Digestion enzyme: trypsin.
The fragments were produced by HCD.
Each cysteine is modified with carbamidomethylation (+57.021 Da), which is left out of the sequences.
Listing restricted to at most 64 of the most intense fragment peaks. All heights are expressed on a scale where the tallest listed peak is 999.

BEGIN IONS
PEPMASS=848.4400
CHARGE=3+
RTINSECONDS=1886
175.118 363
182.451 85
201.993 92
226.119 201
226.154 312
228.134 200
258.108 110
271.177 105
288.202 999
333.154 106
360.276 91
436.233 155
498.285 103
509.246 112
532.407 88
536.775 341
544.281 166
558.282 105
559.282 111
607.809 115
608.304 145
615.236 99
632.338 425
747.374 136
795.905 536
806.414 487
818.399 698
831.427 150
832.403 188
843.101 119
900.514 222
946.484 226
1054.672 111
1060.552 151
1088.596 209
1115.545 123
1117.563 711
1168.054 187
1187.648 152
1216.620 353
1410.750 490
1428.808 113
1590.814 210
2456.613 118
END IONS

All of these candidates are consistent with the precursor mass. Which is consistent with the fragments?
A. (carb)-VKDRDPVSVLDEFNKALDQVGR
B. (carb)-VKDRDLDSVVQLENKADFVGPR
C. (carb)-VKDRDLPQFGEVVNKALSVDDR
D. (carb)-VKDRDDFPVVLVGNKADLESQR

The answer is D, (carb)-VKDRDDFPVVLVGNKADLESQR. The b and y ion matches total 2 for A, 2 for B, 2 for C and 14 for D.

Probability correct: 90%
Peak labels: 1117.563 y10+ | 818.399 y7+ | 1410.750 y13-H2O+ | 632.338 y5+ | 175.118 y1+ | 1216.620 y11+ | 946.484 y8+ | 1060.552 y9+ | 747.374 y6+ | 1115.545 b9+ | 607.809 b10++ | 1428.808 y13+ | 559.282 y10++ | 271.177 b2+ | 558.282 b9++